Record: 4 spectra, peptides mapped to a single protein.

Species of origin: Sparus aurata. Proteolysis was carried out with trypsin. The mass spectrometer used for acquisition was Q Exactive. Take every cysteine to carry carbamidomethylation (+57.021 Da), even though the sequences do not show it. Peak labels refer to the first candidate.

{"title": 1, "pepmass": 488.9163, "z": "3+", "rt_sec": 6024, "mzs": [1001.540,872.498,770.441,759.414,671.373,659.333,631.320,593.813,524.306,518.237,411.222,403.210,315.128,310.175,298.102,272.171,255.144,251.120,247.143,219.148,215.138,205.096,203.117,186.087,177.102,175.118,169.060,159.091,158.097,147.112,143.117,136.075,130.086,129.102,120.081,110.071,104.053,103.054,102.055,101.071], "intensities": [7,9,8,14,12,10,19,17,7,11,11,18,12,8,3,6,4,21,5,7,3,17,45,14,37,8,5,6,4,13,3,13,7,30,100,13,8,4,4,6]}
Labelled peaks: 175.118 y1 +R | 272.171 y2 +P | 403.210 y3 +M | 518.237 y4 +D | 631.320 y5 +L | 759.414 y6 +K | 872.498 y7 +L | 1001.540 y8 +E | 593.813 y10++ +GQ | 659.333 y11++ +M | 255.144 y2-NH3 | 251.120 a2 | 186.087 int(GQ) | 315.128 int(GQE) | 101.071 Imm-Q | 102.055 Imm-E | 104.053 Imm-M | 120.081 Imm-F
Putative peptide: FMGQELKLDMPR - 99%
Further peaks fit a co-eluting peptide: GFVFITYK/2 at m/z 487.77, with 147.112 y1 | 205.096 b2 | 310.175 y2 | 411.222 y3 | 524.306 y4 | 671.373 y5 | 770.441 y6

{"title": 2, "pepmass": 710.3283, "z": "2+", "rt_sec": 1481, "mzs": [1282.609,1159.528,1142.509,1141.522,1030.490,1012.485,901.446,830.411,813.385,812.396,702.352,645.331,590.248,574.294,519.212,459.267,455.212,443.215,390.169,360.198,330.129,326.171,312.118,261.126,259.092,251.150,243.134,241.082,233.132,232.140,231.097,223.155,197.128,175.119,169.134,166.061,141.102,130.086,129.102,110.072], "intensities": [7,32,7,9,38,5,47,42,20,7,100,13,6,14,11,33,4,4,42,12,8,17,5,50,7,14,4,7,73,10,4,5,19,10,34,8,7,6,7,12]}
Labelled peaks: 175.119 y1 +R | 232.140 y2 +G | 360.198 y3 +Q | 459.267 y4 +V | 574.294 y5 +D | 645.331 y6 +A | 702.352 y7 +G | 830.411 y8 +Q | 901.446 y9 +A | 1030.490 y10 +E | 1159.528 y11 +E | 261.126 b2 +M(ox)L | 390.169 b3 +E | 519.212 b4 +E | 590.248 b5 +A | 812.396 y8-H2O | 813.385 y8-NH3 | 1012.485 y10-H2O | 1141.522 y11-H2O | 1142.509 y11-NH3 | 197.128 b2-CH4SO | 326.171 b3-CH4SO | 455.212 b4-CH4SO | 233.132 a2 | 231.097 int(EE-CO) | 241.082 int(EE-H2O) | 243.134 int(LE) | 259.092 int(EE) | 312.118 int(EEA-H2O) | 330.129 int(EEA) | 443.215 int(LEEA)
Putative peptide: M(ox)LEEAQGADVQGR - 99%

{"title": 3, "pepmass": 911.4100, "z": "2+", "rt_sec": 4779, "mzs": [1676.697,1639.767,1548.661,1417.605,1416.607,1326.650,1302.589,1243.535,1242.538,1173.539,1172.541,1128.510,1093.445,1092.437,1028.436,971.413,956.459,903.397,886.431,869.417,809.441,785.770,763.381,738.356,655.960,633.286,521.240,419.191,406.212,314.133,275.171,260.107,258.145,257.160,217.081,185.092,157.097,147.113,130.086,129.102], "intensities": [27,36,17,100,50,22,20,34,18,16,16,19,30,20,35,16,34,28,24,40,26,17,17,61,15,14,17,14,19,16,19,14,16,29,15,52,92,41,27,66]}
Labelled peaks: 147.113 y1 +K | 275.171 y2 +Q | 406.212 y3 +M | 521.240 y4 +D | 738.356 b6 | 956.459 b8 +FA | 1172.541 b10 +SE | 1416.607 b12 +ED | 129.102 y1-H2O | 130.086 y1-NH3 | 257.160 y2-H2O | 258.145 y2-NH3 | 1173.539 b10 isotope
Putative peptide: RFGYVDFASEEDMQK - 99%

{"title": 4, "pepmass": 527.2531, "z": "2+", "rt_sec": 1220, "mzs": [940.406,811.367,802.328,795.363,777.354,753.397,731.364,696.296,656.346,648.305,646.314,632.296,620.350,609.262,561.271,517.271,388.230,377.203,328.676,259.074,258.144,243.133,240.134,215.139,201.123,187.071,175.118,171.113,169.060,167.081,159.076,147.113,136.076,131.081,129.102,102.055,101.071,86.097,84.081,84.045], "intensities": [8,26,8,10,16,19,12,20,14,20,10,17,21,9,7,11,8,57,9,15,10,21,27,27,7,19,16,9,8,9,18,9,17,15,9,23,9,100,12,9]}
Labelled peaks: 175.118 y1 +R | 561.271 y5 | 648.305 y6 +S | 811.367 y7 +Y | 940.406 y8 +E | 243.133 b2 +LE | 215.139 a2 | 84.045 Imm-E-H2O | 86.097 Imm-L/I | 101.071 Imm-Q | 102.055 Imm-E | 136.076 Imm-Y
Putative peptide: LEYSQNSGR - 99%

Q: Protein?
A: Nucleolin (ncl, A0A671Z3U5).

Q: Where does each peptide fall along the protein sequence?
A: RFGYVDFASEEDMQK (309-323), FMGQELKLDMPR (332-343), MLEEAQGADVQGR (411-423), LEYSQNSGR (516-524).

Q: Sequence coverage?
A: 49 of its 694 residues (7%).